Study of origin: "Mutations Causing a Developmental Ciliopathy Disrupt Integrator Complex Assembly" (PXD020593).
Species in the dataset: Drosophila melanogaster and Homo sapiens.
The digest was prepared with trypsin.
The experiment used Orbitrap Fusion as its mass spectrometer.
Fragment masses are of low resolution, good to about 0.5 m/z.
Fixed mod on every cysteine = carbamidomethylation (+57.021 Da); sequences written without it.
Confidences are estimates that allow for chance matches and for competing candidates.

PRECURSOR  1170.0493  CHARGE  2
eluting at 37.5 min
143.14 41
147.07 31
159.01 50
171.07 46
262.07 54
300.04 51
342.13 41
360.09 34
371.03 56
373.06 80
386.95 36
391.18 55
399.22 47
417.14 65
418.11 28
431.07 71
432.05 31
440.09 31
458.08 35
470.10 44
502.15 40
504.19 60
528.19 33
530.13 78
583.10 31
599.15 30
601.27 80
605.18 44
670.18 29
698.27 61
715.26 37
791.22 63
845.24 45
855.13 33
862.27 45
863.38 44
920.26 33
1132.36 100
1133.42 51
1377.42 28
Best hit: AVMDLANFTPFPDEWTIEDK (prob. 99%)
Calculated monoisotopic mass: 2338.0828 Da
Intensity explained: 55%
Bonds covered: 14 of 19
Fragment ions: y(1) = 147.07; y(2) = 262.07; y(3) = 391.18; y(4) = 504.19; y(5) = 605.18; y(6) = 791.22; y(7) = 920.26; y(9) = 1132.36; b(2) = 171.07; b(4) = 417.14; b(5) = 530.13; b(6) = 601.27; b(7) = 715.26; b(8) = 862.27; b(7)-NH3 = 698.27; b(8)-NH3 = 845.24; a(2) = 143.14; imm W = 159.01; y(9) iso1 = 1133.42